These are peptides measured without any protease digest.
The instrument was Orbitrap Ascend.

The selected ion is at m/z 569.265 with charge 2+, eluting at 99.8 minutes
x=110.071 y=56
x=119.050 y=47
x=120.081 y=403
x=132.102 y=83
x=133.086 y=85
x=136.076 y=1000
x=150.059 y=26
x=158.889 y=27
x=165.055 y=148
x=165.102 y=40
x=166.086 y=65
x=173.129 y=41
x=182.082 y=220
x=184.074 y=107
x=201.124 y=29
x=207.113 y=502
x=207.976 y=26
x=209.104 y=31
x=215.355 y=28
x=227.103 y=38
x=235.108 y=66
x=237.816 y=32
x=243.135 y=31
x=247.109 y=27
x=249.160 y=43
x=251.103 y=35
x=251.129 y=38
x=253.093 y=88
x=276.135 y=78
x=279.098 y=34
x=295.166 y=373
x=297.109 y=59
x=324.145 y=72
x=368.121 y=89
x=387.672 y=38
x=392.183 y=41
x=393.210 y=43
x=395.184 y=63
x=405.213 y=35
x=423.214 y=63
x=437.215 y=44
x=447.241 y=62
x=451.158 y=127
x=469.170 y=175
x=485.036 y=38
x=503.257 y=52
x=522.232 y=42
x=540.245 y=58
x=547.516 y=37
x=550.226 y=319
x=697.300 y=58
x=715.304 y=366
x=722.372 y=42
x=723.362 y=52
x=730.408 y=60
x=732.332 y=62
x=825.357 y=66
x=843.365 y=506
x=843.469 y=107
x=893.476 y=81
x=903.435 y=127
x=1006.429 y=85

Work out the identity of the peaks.
110.071 Imm-H, 120.081 Imm-F, 132.102 y1, 136.076 Imm-Y, 173.129 TV-CO internal, 201.124 TV internal, 253.093 b2, 276.135 FQ internal, 295.166 y2, 368.121 b3, 405.213 y3-H2O, 451.158 b4-H2O, 469.170 b4, 550.226 b5-H2O, 697.300 b6-H2O, 715.304 b6, 825.357 b7-H2O, 843.365 b7, 1006.429 b8

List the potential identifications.
DHDTVFQYL - 99%

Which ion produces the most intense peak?
The m/z 136.076 peak is Imm-Y, meaning the immonium ion of tyrosine.

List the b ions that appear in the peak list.
b2, b3, b4, b6, b7 and b8.

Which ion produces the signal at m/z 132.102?
The m/z 132.102 peak is y1, meaning the last residue (L), charge 1+.